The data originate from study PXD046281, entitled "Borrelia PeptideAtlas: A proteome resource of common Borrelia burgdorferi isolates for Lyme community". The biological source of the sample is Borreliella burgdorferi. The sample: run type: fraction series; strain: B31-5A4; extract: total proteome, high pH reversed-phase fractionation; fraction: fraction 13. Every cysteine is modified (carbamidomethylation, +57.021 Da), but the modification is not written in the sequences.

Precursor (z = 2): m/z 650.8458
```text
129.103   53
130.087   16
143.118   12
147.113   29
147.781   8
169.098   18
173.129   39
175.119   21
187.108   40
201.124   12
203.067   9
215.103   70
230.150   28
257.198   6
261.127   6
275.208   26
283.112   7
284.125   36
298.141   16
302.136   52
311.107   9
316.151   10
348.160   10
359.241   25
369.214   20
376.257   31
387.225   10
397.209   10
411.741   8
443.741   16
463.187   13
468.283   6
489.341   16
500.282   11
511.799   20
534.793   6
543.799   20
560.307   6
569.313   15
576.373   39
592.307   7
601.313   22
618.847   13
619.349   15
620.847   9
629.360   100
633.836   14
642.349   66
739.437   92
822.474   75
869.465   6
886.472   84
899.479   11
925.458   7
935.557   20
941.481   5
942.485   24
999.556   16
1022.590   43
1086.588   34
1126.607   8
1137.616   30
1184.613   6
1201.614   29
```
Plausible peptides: {"VDSLM(ox)YSLTKK": "confident"}
Modifications: oxidation on M5
Formula: C57H97N13O19S
Monoisotopic mass: 1299.6744 Da
Intensity explained: 76%
Cleavages seen: 10 of 10
Observed mass: 1299.677 Da
What each peak is: 147.113 y1; 275.208 y2; 376.257 y3; 489.341 y4; 576.373 y5; 739.437 y6; 886.472 y7; 443.741 y7^2; 999.556 y8; 500.282 y8^2; 1086.588 y9; 543.799 y9^2; 1201.614 y10; 601.313 y10^2; 215.103 b2; 302.136 b3; 129.103 y1-H2O; 130.087 y1-NH3; 257.198 y2-H2O; 822.474 y7-CH4SO; 411.741 y7-CH4SO^2; 935.557 y8-CH4SO; 468.283 y8-CH4SO^2; 1022.590 y9-CH4SO; 511.799 y9-CH4SO^2; 534.793 y9-H2O^2; 1137.616 y10-CH4SO; 569.313 y10-CH4SO^2; 592.307 y10-H2O^2; 284.125 b3-H2O; 397.209 b4-H2O; 187.108 a2; 618.847 precursor-CH4SO^2; 173.129 internal SL-CO; 201.124 internal SL; 203.067 internal DS; 230.150 internal TK; 261.127 internal LM(ox); 283.112 internal M(ox)Y-CO; 298.141 internal DSL-H2O; 311.107 internal M(ox)Y; 316.151 internal DSL; 348.160 internal SLM(ox); 463.187 internal DSLM(ox); 619.349 precursor-CH4SO^2 M+1